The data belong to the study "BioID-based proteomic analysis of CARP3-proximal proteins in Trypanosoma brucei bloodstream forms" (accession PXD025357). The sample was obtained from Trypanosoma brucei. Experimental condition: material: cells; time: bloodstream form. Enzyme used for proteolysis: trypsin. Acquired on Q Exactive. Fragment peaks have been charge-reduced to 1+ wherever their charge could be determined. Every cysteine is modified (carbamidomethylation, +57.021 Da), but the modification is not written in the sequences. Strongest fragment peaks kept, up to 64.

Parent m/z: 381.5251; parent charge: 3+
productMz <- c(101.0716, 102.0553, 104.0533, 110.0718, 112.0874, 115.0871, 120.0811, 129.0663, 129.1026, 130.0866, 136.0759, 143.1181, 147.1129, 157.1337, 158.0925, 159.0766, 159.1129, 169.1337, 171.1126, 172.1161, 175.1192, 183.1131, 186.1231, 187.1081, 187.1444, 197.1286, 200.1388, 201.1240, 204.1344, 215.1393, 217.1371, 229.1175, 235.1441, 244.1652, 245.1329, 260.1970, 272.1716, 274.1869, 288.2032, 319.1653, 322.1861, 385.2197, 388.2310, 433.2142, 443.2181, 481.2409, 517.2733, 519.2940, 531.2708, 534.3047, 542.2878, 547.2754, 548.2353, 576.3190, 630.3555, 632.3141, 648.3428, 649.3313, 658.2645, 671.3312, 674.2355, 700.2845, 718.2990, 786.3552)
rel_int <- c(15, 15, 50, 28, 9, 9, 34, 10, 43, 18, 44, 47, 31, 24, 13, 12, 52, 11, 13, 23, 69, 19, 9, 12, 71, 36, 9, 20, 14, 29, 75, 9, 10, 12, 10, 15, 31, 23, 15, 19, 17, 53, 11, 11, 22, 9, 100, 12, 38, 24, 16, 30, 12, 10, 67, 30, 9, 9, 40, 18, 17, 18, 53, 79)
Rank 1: VASVDEVHMR (99%)
Modified residues: none; Elemental formula: C47H79N15O16S; Calculated mass: 1141.5550 Da; Error: -1.3 ppm; Matched intensity: 22%; Bond coverage: 6 of 9; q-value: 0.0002; Protein match: Flagellar attachment zone protein 1 (FAZ1, Q585H6); Position in protein: 115-124; Protein's organism: Trypanosoma brucei; Observed mass: 1141.553 Da; Residues the ladder does not order: V1-A2, S3-V4, H8-M9
Peak annotations:
175.1192 y1
443.2181 y3
542.2878 y4
671.3312 y5
786.3552 y6
171.1126 b2
158.0925 y1-NH3
143.1181 a2
102.0553 immonium E
104.0533 immonium M
110.0718 immonium H
112.0874 immonium R-NH3